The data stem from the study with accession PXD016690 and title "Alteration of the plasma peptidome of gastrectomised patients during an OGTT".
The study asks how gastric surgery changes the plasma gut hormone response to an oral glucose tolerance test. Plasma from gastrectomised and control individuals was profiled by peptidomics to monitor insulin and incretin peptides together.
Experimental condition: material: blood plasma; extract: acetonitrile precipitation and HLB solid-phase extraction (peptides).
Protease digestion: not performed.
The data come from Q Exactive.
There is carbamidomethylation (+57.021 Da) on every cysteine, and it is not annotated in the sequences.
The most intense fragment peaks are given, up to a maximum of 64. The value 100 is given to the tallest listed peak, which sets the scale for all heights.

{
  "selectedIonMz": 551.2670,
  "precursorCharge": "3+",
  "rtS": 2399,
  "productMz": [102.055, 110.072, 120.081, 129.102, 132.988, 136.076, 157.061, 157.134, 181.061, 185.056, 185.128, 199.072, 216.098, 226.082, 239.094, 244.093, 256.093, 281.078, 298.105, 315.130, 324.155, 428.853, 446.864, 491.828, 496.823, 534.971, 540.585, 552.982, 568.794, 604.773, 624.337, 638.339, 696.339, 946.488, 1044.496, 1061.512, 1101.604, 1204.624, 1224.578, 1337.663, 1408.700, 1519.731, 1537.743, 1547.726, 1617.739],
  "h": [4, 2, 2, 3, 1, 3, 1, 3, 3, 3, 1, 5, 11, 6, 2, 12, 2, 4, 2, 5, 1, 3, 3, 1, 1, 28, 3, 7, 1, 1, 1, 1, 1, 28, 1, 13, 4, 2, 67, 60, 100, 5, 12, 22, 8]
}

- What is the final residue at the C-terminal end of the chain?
  D (aspartate).

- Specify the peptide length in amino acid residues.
  Residue count: 13.

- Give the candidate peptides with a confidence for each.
  NEAIYDICRRNLD, 99%

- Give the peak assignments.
  * 102.06 = E immonium
* 136.08 = Y immonium
* 157.13 = int(AI-CO)
* 185.13 = int(AI)
* 216.10 = a2
* 226.08 = b2-H2O
* 244.09 = b2
* 298.11 = b3-NH3
* 315.13 = b3
* 696.34 = y11-NH3^2
* 946.49 = y7
* 1044.50 = y8-NH3
* 1061.51 = y8
* 1224.58 = y9
* 1337.66 = y10
* 1408.70 = y11
* 1519.73 = y12-H2O
* 1537.74 = y12